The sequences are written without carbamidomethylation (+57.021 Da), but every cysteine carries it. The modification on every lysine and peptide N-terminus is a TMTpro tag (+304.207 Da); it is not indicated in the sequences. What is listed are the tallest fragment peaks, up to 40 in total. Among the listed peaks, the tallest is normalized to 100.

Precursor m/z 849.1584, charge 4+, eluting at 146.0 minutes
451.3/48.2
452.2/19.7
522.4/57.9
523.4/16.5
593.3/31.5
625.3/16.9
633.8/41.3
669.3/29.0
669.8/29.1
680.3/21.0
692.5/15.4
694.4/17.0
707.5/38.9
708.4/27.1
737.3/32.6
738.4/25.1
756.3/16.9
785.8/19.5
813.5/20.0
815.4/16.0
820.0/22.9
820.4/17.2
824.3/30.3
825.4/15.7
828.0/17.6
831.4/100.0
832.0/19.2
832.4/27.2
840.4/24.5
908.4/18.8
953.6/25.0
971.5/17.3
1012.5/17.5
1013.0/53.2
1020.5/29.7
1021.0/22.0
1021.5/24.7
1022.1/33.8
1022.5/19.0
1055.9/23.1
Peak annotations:
* 593.3 = y5
* 680.3 = y6
* 737.3 = y7
* 824.3 = y8
* 840.4 = b5
* 971.5 = b15^2+
* 1012.5 = b16-H2O^2+
* 953.6 = b6 or y19-H2O^2+
* 825.4 = y8 isotope
Best candidate: DVSSFLETTADVEEITGEGLTASGSGDVM[Oxidation]R, probability 60%
Neutral mass: 3392.604 Da

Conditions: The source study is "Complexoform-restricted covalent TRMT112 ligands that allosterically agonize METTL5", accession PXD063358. The sample is from Homo sapiens. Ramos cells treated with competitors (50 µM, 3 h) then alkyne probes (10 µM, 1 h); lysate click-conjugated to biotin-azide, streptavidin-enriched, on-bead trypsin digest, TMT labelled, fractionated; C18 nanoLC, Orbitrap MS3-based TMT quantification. Recorded for this sample: strain: Ramos; material: cells; extract: streptavidin enrichment of probe-labelled proteins (protein-directed ABPP); method: TMT multiplex, MS3, Orbitrap; multiplexed conditions: DMSO or competitors FWG-1A, FWG-1B, FWG-2A, FWG-2B (50 µM, 3 h) followed by alkyne probes FWG-3A, FWG-3B, FWG-4A, FWG-4B (10 µM, 1 h); fraction: 05. The protein sample was treated with trypsin for digestion. For these spectra the fragmentation method was CID. Expect fragment mass errors of up to 0.5 m/z.